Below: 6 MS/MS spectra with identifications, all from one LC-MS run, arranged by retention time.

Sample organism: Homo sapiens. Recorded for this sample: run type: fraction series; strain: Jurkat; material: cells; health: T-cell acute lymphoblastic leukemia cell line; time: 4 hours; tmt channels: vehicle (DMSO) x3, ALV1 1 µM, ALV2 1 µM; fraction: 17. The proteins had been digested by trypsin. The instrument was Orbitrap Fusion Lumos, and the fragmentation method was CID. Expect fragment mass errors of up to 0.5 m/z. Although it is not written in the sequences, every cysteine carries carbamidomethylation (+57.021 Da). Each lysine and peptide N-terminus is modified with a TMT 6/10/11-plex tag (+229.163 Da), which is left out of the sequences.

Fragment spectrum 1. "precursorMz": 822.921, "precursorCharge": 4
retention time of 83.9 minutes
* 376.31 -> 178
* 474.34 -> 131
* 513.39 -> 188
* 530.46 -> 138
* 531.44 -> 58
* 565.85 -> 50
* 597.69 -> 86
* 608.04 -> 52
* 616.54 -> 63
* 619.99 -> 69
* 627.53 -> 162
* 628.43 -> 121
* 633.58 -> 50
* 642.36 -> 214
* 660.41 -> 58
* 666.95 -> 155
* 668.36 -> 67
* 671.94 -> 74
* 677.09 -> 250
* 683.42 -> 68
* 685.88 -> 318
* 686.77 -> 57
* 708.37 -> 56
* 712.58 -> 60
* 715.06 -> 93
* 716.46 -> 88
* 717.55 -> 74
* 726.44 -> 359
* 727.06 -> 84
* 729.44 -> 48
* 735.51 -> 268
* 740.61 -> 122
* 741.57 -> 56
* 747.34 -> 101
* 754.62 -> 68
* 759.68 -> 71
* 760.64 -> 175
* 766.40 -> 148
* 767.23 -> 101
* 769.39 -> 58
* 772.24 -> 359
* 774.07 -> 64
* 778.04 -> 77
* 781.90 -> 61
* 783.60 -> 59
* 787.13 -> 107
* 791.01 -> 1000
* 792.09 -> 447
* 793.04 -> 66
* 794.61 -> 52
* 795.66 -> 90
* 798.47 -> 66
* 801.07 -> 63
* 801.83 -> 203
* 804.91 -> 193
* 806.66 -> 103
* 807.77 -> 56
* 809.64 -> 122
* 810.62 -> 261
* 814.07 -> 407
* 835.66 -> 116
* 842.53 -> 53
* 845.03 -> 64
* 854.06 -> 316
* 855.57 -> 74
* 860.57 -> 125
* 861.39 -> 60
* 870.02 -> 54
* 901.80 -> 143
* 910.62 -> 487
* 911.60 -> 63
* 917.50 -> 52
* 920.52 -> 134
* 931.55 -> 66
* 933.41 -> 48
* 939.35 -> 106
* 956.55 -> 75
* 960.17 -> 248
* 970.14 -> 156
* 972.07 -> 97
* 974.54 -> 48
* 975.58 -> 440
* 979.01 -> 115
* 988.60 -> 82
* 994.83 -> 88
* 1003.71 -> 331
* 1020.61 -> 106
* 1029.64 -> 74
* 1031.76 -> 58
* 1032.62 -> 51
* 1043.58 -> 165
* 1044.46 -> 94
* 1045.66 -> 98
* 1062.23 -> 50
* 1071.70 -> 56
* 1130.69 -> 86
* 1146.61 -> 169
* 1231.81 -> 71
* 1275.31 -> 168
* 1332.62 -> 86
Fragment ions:
376.31: y1
474.34: b2
513.39: y2
565.85: y8^2+
627.53: y3
642.36: b4-H2O or b10^2+
660.41: b4
666.95: y10^2+
685.88: b11^2+
716.46: y11^2+
729.44: b5-H2O
735.51: b12^2+
740.61: y4
741.57: y4 M+1
747.34: b5
772.24: y20^3+
810.62: y13^2+ or y21^3+
835.66: b14^2+
842.53: b6-H2O
854.06: y14^2+
855.57: y5
860.57: b6
861.39: b6 M+1
910.62: y15^2+
920.52: b16-H2O^2+
939.35: y25^3+
956.55: y6
960.17: y16^2+
970.14: b17-H2O^2+
975.58: b7
979.01: b17^2+
1003.71: y17^2+
1020.61: b18-H2O^2+
1029.64: b18^2+
1043.58: y7
1044.46: y7 M+1
1130.69: y8
1146.61: b9
1231.81: y9
1275.31: b23^2+
1332.62: y10
ID: EDSVSLN[Deamidated]GNHSVLSSTVTTSSTDLNHK
Estimated confidence: 0.85
Other contenders: EDSVSLNGN[Deamidated]HSVLSSTVTTSSTDLNHK, probability 0.10
Modifications: deamidation on N7; Calculated monoisotopic mass: 3287.6523 Da; Protein's organism: Homo sapiens; Residues whose order the peaks leave open: E1-D2, S3-V4, G8-N9, S15-T16

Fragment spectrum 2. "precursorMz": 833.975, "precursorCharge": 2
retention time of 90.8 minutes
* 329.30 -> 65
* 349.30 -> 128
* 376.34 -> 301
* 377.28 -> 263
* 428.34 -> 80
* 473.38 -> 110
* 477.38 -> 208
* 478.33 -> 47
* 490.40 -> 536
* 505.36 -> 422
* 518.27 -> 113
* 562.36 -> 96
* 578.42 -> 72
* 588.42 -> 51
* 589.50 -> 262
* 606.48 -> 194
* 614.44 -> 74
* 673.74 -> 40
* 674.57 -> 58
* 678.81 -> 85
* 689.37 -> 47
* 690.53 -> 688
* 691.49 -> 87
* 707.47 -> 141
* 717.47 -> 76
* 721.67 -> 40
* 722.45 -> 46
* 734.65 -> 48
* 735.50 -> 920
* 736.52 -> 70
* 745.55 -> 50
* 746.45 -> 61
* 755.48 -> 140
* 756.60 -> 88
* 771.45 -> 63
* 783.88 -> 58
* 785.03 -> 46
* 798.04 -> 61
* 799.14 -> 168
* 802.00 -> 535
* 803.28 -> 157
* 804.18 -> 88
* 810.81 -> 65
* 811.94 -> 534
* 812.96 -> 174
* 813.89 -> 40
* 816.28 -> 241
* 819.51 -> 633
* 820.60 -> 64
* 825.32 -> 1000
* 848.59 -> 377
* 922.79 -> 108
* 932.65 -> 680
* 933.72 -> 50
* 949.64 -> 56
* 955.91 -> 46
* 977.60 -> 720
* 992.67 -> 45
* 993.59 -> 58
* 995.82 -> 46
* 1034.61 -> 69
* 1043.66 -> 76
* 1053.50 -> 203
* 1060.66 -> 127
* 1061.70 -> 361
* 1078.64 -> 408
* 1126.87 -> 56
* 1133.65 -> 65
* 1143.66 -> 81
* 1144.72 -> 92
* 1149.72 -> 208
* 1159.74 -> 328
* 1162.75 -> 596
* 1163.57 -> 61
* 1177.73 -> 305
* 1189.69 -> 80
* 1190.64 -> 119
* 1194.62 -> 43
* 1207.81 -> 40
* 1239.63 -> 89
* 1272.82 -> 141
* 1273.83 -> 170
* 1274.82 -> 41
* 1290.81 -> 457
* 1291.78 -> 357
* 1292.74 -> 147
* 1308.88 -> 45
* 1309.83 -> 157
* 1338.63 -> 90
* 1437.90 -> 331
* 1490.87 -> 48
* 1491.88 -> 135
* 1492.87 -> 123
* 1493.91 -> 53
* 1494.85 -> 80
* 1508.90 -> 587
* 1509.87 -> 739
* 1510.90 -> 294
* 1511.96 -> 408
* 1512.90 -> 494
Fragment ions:
349.30: a1
376.34: y1
377.28: b1
473.38: y2-NH3
477.38: a2
490.40: y2
505.36: b2
578.42: a3
588.42: b3-H2O
589.50: y3
606.48: b3
690.53: y4
691.49: y4 M+1
707.47: a4
717.47: b4-H2O
735.50: b4
736.52: b4 M+1
819.51: y5
825.32: p-H2O^2+
848.59: b5
932.65: y6
933.72: y6 M+1
949.64: a6
977.60: b6
1043.66: y7-H2O
1060.66: b7-H2O
1061.70: y7
1078.64: b7
1144.72: y8-H2O
1149.72: a8
1159.74: b8-H2O
1162.75: y8
1163.57: y8 M+1
1177.73: b8
1272.82: y9-H2O
1273.83: b9-H2O or y9-NH3
1290.81: y9
ID: FQTEIQ[Deamidated]TVNK
Estimated confidence: 0.99
Other contenders: -
Modifications: deamidation on Q6; Calculated monoisotopic mass: 1665.9343 Da; Protein's organism: Homo sapiens; Residues whose order the peaks leave open: none

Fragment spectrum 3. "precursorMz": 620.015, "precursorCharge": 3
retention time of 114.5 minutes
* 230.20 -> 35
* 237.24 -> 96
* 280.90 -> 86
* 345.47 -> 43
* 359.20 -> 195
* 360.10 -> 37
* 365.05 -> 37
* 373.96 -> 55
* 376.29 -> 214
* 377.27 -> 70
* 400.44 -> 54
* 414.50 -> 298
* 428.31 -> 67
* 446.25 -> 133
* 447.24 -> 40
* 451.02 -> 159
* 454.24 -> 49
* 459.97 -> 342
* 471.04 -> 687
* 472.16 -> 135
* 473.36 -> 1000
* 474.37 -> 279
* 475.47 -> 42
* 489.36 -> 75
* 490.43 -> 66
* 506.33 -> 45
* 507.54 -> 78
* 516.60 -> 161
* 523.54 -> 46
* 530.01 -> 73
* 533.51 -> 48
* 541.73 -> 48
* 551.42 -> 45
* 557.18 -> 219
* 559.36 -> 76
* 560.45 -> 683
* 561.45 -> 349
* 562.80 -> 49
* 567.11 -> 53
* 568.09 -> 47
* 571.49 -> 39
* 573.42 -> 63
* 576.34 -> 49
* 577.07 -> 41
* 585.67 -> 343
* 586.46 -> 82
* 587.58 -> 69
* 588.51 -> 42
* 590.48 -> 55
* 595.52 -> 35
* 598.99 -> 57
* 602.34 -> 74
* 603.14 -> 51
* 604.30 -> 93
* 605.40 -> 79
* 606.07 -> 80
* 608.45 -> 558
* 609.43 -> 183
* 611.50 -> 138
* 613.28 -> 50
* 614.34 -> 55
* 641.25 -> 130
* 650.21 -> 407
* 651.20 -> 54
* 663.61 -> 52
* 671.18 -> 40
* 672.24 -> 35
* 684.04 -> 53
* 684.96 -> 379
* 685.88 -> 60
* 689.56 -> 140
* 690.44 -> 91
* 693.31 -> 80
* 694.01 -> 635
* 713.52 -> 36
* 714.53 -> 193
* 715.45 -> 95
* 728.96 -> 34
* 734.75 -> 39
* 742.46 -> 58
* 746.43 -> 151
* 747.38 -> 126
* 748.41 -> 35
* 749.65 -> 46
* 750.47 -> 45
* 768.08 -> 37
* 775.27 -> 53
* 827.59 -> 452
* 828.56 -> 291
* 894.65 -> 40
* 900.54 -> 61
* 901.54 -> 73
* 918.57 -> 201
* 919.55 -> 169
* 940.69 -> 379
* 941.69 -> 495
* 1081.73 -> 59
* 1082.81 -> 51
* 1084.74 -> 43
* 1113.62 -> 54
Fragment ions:
237.24: y2^2+
280.90: y3^2+
376.29: y1
377.27: y1 M+1
414.50: b5^2+
451.02: y7-H2O^2+
459.97: y7^2+
471.04: b6^2+
473.36: y2
474.37: y2 M+1
516.60: y8^2+
557.18: b8^2+
560.45: y3
585.67: b9^2+
650.21: b10^2+
689.56: y4
714.53: b4
715.45: b4 M+1
746.43: y5
827.59: b5
828.56: b5 M+1
918.57: y7
940.69: b6
ID: NLEQILN[Deamidated]GGESPK
Estimated confidence: 0.95
Other contenders: -
Modifications: deamidation on N7; Calculated monoisotopic mass: 1857.0249 Da; Protein's organism: Homo sapiens; Residues whose order the peaks leave open: N1-Q4, N7-G8

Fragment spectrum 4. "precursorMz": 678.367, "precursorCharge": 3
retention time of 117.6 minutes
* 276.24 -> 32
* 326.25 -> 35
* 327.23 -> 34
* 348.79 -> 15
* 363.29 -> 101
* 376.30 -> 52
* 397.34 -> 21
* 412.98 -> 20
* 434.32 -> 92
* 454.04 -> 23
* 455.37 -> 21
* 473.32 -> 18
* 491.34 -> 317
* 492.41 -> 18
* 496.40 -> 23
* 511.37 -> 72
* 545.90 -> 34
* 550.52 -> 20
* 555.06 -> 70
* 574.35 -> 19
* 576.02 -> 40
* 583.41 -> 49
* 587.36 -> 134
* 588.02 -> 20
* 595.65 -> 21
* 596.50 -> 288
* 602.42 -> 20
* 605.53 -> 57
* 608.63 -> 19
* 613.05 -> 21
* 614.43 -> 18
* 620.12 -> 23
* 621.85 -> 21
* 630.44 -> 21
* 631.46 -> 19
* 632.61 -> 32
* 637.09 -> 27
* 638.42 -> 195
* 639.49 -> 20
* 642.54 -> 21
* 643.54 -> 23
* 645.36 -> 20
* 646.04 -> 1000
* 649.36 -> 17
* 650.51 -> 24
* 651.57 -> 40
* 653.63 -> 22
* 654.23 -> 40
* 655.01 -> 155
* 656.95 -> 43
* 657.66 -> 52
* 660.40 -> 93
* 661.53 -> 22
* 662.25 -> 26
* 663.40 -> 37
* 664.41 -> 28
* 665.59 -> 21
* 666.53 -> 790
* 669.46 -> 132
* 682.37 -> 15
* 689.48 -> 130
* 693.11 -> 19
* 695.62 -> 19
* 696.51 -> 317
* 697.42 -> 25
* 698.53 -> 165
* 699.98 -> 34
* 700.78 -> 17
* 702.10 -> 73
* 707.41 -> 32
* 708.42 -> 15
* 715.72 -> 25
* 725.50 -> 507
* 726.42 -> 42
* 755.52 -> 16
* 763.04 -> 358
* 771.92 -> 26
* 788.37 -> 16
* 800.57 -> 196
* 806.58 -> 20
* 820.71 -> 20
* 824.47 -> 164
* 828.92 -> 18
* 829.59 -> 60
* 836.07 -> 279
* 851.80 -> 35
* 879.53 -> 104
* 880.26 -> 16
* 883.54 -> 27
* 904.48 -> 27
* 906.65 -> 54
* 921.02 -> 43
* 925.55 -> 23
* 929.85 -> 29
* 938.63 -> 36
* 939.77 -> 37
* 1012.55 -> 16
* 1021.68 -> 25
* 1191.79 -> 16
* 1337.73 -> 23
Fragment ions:
276.24: y2
363.29: y3
434.32: y4
455.37: b2
491.34: y5
492.41: y5 M+1
583.41: b3
596.50: b9-H2O^2+
605.53: b9^2+
638.42: y6
639.49: y6 M+1
646.04: b10-H2O^2+
655.01: b10^2+
660.40: y13-H2O^2+
669.46: y13^2+
689.48: b11-H2O^2+
696.51: b4
697.42: b4 M+1
698.53: b11^2+
707.41: y7-H2O
708.42: y7-H2O M+1
725.50: y7
726.42: y7 M+1
763.04: b12-H2O^2+
800.57: b13^2+
824.47: y8
836.07: b14^2+
879.53: b15^2+
906.65: b6
925.55: y9
1012.55: y10
1021.68: b7
1337.73: y13
ID: PQQIPIDSTVSFGASTR
Estimated confidence: 0.99
Other contenders: -
Modifications: only the fixed ones; Calculated monoisotopic mass: 2032.0792 Da; Protein's organism: Homo sapiens; Residues whose order the peaks leave open: P1-Q2, P5-I6, T16-R17

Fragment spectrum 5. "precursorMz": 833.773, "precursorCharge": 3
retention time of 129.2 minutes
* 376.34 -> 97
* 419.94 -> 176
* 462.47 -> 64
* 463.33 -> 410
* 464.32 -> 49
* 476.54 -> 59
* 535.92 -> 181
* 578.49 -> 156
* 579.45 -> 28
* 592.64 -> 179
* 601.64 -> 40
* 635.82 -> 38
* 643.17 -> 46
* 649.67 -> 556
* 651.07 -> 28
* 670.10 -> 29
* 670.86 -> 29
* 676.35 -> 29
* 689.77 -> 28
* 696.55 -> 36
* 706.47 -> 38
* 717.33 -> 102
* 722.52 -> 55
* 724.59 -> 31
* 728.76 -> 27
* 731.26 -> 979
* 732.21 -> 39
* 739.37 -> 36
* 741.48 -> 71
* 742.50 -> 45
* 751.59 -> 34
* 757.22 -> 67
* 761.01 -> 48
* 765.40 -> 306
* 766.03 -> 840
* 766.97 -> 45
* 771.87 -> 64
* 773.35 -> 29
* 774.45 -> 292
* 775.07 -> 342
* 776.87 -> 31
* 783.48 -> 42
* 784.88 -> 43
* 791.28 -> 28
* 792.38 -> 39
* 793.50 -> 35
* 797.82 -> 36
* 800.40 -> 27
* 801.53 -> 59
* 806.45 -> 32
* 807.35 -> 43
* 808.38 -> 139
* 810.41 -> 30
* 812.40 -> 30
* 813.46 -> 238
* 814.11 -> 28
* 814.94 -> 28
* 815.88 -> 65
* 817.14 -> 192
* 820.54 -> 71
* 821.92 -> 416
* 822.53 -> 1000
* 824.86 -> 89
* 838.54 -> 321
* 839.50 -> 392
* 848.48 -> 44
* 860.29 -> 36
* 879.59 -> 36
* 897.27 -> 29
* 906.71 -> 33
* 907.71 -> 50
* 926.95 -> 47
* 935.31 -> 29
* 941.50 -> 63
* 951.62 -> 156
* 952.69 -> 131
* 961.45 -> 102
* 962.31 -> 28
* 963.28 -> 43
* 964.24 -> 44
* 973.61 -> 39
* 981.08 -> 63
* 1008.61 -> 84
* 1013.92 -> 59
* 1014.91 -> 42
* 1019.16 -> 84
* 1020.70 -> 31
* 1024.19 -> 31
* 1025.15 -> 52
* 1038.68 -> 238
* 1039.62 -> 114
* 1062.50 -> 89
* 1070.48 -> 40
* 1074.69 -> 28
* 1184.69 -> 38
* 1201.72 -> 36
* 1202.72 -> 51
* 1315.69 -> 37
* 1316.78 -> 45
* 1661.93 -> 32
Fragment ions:
376.34: y1
419.94: y5^2+
463.33: y2
464.32: y2 M+1
535.92: b8^2+
578.49: y3
592.64: b9^2+
649.67: b10^2+
696.55: b4
731.26: b11^2+
741.48: y4
765.40: b5-H2O or b12-H2O^2+
774.45: b12^2+
783.48: b5
820.54: y5-H2O
821.92: b13-H2O^2+
838.54: y5
879.59: b14^2+
941.50: b7
951.62: y6
961.45: b15^2+
1038.68: y7
1039.62: y7 M+1
1062.50: b17^2+
1184.69: y8-NH3
1201.72: y8
1315.69: y9
ID: VMHVSSAELNYSLPYDSK as its M+1 isotope
Estimated confidence: 0.95
Other contenders: -
Modifications: only the fixed ones; Calculated monoisotopic mass: 2497.2929 Da; Protein's organism: Homo sapiens; Residues whose order the peaks leave open: V1-V4, S6-A7

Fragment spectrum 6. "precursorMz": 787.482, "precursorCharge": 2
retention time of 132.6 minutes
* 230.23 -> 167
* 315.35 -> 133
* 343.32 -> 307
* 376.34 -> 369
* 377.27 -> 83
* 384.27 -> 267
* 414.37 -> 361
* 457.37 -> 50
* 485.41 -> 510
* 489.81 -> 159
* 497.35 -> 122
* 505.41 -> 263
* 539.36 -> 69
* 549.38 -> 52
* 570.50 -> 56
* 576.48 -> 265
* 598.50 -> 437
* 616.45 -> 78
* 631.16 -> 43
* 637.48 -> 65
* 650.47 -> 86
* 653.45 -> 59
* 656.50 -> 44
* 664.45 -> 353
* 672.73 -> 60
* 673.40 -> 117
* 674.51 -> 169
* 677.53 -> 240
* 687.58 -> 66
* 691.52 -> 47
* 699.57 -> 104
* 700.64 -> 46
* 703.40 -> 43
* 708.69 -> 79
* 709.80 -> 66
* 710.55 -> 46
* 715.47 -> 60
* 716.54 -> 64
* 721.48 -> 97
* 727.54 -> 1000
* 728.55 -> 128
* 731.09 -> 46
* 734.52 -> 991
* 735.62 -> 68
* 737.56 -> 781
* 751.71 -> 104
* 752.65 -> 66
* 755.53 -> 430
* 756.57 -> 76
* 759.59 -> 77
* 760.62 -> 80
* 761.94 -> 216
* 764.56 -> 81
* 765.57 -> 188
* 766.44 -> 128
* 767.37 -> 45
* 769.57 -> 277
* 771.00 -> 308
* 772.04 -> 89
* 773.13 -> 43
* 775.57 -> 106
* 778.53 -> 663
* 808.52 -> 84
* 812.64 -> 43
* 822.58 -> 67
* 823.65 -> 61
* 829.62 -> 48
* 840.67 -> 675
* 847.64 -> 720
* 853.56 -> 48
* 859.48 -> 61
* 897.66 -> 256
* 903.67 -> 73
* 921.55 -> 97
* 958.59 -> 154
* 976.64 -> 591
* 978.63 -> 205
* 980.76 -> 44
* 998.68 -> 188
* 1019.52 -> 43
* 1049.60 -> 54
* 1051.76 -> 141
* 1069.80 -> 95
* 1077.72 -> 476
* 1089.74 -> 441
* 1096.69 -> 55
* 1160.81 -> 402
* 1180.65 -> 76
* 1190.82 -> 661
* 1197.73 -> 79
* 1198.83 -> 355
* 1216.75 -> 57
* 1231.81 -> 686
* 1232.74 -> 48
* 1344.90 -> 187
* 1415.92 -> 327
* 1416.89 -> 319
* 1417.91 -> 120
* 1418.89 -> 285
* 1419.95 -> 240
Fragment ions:
315.35: a1
343.32: b1
376.34: y1
377.27: y1 M+1
414.37: b2
457.37: a3
485.41: b3
505.41: y2
570.50: a4
576.48: y3
598.50: b4
616.45: y10^2+
677.53: y4
699.57: a5
710.55: b5-NH3
716.54: y5-H2O
727.54: b5
728.55: b5 M+1
734.52: y5
735.62: y5 M+1
778.53: p-H2O^2+
812.64: a6
822.58: b6-H2O
829.62: y6-H2O
840.67: b6
847.64: y6
897.66: b7
958.59: y7-H2O
976.64: y7
980.76: b8-H2O
998.68: b8
1051.76: b9-H2O
1069.80: b9
1089.74: y8
1160.81: y9
1198.83: b10
1231.81: y10
1232.74: y10 M+1
ID: IAALELGTAEK
Estimated confidence: 0.99
Other contenders: -
Modifications: only the fixed ones; Calculated monoisotopic mass: 1572.9493 Da; Protein's organism: Homo sapiens; Residues whose order the peaks leave open: none